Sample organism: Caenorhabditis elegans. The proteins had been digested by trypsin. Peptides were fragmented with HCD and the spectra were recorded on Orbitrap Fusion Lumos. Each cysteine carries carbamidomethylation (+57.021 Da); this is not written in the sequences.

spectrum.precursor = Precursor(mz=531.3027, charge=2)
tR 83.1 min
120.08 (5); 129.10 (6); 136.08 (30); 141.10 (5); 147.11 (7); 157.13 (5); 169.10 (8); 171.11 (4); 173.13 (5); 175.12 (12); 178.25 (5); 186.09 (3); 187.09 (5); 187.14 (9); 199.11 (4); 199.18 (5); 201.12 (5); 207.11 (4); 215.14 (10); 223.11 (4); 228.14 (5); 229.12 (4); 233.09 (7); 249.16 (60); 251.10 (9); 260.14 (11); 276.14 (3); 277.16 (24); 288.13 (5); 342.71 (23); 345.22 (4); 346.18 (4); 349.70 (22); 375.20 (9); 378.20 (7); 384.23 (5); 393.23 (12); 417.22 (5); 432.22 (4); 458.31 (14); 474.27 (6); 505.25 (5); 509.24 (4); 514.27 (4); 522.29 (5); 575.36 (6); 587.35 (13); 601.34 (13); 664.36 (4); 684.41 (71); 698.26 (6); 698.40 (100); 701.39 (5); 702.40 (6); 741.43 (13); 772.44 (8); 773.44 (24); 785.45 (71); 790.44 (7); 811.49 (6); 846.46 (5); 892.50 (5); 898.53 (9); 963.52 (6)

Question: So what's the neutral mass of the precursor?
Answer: 1060.591 Da, found by subtracting 1.00728 from the m/z and multiplying the difference by 2.

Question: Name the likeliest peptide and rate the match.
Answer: YITPEIVAR, 99%

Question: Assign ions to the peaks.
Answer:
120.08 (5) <none>; 129.10 (6) <none>; 136.08 (30) <imm. Y>; 141.10 (5) <none>; 147.11 (7) <none>; 157.13 (5) <none>; 169.10 (8) <none>; 171.11 (4) <VA internal>; 173.13 (5) <none>; 175.12 (12) <y1>; 178.25 (5) <none>; 186.09 (3) <none>; 187.09 (5) <none>; 187.14 (9) <IT-CO internal>; 199.11 (4) <TP internal>; 199.18 (5) <none>; 201.12 (5) <none>; 207.11 (4) <none>; 215.14 (10) <IT internal>; 223.11 (4) <none>; 228.14 (5) <none>; 229.12 (4) <none>; 233.09 (7) <none>; 249.16 (60) <a2>; 251.10 (9) <none>; 260.14 (11) <none>; 276.14 (3) <none>; 277.16 (24) <b2>; 288.13 (5) <none>; 342.71 (23) <y6^2>; 345.22 (4) <y3>; 346.18 (4) <none>; 349.70 (22) <none>; 375.20 (9) <none>; 378.20 (7) <b3>; 384.23 (5) <y7-H2O^2>; 393.23 (12) <y7^2>; 417.22 (5) <none>; 432.22 (4) <none>; 458.31 (14) <y4>; 474.27 (6) <none>; 505.25 (5) <none>; 509.24 (4) <none>; 514.27 (4) <none>; 522.29 (5) <none>; 575.36 (6) <none>; 587.35 (13) <y5>; 601.34 (13) <none>; 664.36 (4) <none>; 684.41 (71) <y6>; 698.26 (6) <none>; 698.40 (100) <none>; 701.39 (5) <none>; 702.40 (6) <none>; 741.43 (13) <none>; 772.44 (8) <none>; 773.44 (24) <none>; 785.45 (71) <y7>; 790.44 (7) <none>; 811.49 (6) <none>; 846.46 (5) <none>; 892.50 (5) <none>; 898.53 (9) <y8>; 963.52 (6) <none>